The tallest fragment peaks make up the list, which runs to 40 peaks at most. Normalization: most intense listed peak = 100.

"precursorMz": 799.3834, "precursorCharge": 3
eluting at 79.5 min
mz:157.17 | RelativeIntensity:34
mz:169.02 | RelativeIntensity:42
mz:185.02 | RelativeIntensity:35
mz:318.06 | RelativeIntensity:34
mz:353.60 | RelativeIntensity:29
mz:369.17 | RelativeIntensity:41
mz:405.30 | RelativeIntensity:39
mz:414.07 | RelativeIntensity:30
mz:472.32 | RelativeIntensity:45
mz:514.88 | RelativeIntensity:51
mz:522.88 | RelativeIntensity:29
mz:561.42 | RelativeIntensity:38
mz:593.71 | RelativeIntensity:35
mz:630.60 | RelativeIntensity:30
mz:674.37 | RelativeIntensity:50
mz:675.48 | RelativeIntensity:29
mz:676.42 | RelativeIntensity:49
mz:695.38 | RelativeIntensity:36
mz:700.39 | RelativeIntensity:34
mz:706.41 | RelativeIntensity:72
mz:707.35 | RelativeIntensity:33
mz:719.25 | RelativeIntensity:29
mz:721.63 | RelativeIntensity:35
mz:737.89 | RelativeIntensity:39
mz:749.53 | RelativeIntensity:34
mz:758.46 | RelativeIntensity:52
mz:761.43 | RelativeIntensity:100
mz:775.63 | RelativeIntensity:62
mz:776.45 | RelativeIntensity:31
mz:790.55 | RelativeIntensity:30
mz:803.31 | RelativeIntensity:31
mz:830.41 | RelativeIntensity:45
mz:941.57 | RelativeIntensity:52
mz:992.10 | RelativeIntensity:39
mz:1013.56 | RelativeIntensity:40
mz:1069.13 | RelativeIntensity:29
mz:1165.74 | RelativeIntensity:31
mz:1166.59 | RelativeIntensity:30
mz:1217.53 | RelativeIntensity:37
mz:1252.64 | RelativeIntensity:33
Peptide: VSQWFAQPSLSSSETSLEDAAR
Estimated confidence: high
Alternatives: none
Theoretical neutral mass: 2395.1292 Da
From protein: NUP210 Ig-like domain-containing protein (TGME49_297745, S8GJZ6)
Protein's organism: Toxoplasma gondii
Measured neutral mass: 2395.128 Da
Order taken from the database: V1-A6, P8-L10, S12-T15, E18-R22
Fragment annotation: y1-H2O 157.17, y4-H2O 414.07, y5 561.42, y6 674.37, b6 719.25, y7 761.43, y15++ 775.63, b9-H2O 1013.56, y11 1165.74, y12 1252.64

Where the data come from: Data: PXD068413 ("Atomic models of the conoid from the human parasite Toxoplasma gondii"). Taxon: Toxoplasma gondii. The sample was digested using trypsin. Instrument of acquisition: Orbitrap Eclipse. Fragment tolerance: 0.5 m/z.